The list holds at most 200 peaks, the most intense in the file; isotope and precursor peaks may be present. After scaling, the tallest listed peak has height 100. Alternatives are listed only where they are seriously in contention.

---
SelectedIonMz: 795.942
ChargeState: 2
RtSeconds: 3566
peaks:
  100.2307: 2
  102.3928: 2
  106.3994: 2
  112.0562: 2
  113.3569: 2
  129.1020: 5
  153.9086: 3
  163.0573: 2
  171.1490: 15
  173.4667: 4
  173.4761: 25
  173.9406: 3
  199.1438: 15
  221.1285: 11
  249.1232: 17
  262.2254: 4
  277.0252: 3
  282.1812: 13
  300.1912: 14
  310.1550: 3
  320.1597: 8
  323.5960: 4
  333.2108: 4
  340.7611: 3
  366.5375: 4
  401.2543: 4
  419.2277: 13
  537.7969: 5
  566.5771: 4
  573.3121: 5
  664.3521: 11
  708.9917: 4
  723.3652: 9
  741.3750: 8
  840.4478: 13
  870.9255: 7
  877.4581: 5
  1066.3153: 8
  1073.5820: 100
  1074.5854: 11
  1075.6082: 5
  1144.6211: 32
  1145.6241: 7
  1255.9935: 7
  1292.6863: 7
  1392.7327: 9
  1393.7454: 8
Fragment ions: 333.2108 y3 +VKS; 664.3521 y6 +TTE; 877.4581 y8 +NV; 1073.5820 y10 +PV; 1144.6211 y11 +A; 1392.7327 y13 +TF; 199.1438 b2 +VV; 300.1912 b3 +T; 282.1812 b3-H2O; 171.1490 a2; 221.1285 internal-TF-CO; 249.1232 internal-TF; 320.1597 internal-TFA; 419.2277 internal-VTFA; 1074.5854 y10 M+1; 1145.6241 y11 M+1; 1393.7454 y13 M+1
Suggested sequence: VVTFAPVNVTTEVKS, probability 99%
Molecular formula: C72H119N17O23
Explained intensity: 65%
Cleavages seen: 7 of 14
Neutral mass: 1589.869 Da
Order not shown by the fragments: P6-V7, N8-V9, T10-E12, V13-S15

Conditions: In terms of species, the sample is from Homo sapiens. Recorded for this sample: material: B lymphoblastoid cells (EBV-transformed), HLA-DQ8 immunopurified peptides; extract: anti-HLA-DQ immunoaffinity, acid elution. No protease was added before measurement. Measurements were performed with Orbitrap Fusion as the instrument.